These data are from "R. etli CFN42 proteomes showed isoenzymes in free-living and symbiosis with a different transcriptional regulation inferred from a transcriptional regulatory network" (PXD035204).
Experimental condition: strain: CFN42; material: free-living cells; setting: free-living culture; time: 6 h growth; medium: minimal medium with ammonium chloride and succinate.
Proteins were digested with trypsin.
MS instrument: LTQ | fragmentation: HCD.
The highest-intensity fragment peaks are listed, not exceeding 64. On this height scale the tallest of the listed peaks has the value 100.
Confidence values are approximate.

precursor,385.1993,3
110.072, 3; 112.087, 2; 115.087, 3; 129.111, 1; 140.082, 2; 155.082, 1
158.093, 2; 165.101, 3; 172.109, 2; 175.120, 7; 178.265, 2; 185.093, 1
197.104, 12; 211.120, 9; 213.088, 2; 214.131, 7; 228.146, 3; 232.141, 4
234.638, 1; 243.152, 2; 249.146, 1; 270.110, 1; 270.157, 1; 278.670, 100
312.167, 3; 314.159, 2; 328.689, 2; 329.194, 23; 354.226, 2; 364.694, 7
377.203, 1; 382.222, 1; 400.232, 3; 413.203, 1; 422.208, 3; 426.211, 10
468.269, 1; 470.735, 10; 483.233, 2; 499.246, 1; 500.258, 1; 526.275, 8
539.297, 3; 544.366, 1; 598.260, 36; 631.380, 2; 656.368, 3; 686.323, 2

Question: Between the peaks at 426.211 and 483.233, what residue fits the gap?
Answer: The spacing comes out at 57.022. That corresponds to glycine (G), residue mass 57.021.

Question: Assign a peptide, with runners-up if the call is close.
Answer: GRPDGDARPGR
Confidence: secure
Other contenders: none

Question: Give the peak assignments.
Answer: 112.087 Imm-R-17 | 155.082 int. PG | 158.093 y(1)-17 | 165.101 y(3)^2+ | 175.120 y(1) | 185.093 int. PD-28 | 197.104 b(2)-17 | 213.088 int. PD | 214.131 b(2) | 228.146 int. AR | 232.141 y(2) | 234.638 y(4)-17^2+ | 243.152 y(4)^2+ | 270.110 int. PDG | 270.157 y(5)-17^2+ | 278.670 y(5)^2+ | 312.167 y(3)-17 | 314.159 y(9)^3+ | 329.194 y(3) | 364.694 y(7)^2+ | 382.222 int. ARPG | 413.203 b(8)^2+ | 422.208 y(8)^2+ | 426.211 b(4) | 468.269 y(4)-17 | 470.735 y(9)^2+ | 483.233 b(5) | 598.260 b(6)